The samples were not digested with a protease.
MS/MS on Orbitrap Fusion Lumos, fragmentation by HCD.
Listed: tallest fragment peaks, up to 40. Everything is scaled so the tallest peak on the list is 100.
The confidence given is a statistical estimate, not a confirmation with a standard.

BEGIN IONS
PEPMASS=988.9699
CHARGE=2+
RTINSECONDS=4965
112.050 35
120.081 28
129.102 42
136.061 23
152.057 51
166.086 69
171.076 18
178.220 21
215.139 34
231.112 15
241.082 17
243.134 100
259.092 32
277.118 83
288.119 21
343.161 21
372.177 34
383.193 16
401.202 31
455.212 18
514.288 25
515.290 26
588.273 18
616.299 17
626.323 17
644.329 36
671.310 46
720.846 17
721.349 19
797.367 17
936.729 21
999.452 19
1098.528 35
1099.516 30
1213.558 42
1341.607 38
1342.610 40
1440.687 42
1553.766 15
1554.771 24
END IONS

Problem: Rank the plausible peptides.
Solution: LEEGSKPEEVDQVLEEF
Assignment confidence: very high, 99%
Lower-ranked matches: nothing close

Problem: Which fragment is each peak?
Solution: {"b2": 243.134, "y2-H2O": 277.118, "y1": 166.086, "b12++": 671.310, "b11": 1213.558, "b13": 1440.687, "b12 isotope": 1342.610, "b12": 1341.607, "b6": 644.329, "b10": 1098.528, "b3": 372.177, "a2": 215.139, "int. EE": 259.092, "imm(F)": 120.081, "b14 isotope": 1554.771, "int. VDQ": 343.161, "b13++ isotope": 721.349, "b9": 999.452, "int. PEEV": 455.212, "b13++": 720.846, "int. EE-H2O": 241.082, "b14": 1553.766}

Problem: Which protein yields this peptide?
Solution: Peroxisomal bifunctional enzyme (EHHADH, Q08426), residues 496 to 512.

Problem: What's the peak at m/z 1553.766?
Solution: Assignment for m/z 1553.766: b14, i.e. the first 14 residues (LEEGSKPEEVDQVL), charge 1+.

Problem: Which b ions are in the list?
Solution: b2, b3, b6, b9, b10, b11, b12, b13 and b14.

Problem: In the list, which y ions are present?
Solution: y1.